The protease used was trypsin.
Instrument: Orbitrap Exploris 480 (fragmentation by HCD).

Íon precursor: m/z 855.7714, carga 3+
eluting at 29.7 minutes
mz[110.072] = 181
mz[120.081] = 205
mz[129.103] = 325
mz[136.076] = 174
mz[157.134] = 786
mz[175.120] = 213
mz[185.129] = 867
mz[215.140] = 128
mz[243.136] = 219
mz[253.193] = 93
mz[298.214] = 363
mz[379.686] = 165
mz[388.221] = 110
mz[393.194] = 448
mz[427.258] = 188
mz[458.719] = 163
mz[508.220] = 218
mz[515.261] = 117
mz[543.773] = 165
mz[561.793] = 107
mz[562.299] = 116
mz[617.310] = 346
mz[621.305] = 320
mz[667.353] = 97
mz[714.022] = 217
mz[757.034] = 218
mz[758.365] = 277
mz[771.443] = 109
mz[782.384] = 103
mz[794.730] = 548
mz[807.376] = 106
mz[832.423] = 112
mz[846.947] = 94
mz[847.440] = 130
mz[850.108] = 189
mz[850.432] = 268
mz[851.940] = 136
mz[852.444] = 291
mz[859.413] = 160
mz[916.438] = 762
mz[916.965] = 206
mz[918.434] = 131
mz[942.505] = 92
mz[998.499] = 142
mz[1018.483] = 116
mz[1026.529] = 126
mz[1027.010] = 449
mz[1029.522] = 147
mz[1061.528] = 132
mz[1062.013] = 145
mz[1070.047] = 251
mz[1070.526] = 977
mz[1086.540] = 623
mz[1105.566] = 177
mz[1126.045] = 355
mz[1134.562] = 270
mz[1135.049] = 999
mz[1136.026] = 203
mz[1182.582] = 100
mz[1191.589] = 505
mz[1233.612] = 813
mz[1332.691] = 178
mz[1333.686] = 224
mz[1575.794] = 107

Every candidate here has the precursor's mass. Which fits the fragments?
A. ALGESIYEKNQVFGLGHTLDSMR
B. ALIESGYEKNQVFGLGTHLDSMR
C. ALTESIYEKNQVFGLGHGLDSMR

B
b and y ions that find a matching peak: 17 for A, 21 for B and 7 for C.

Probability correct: 99%
Ions assigned: 110.07 -> H immonium, 120.08 -> F immonium, 136.08 -> Y immonium, 157.13 -> a2+, 175.12 -> y1+, 185.13 -> b2+, 215.14 -> internal IE-CO, 243.14 -> internal IE, 298.21 -> b3+, 379.69 -> y6++, 393.19 -> y3+, 427.26 -> b4+, 458.72 -> y8++, 508.22 -> y4+, 515.26 -> y9++, 543.77 -> y10++, 617.31 -> b11++, 621.31 -> y5+, 758.37 -> y6+, 851.94 -> y15++, 859.41 -> y7+, 916.44 -> y8+, 1029.52 -> y9+, 1086.54 -> y10+, 1105.57 -> b10+, 1182.58 -> y21-NH3++, 1233.61 -> b11+, 1332.69 -> b12+, 1333.69 -> b12+ isotope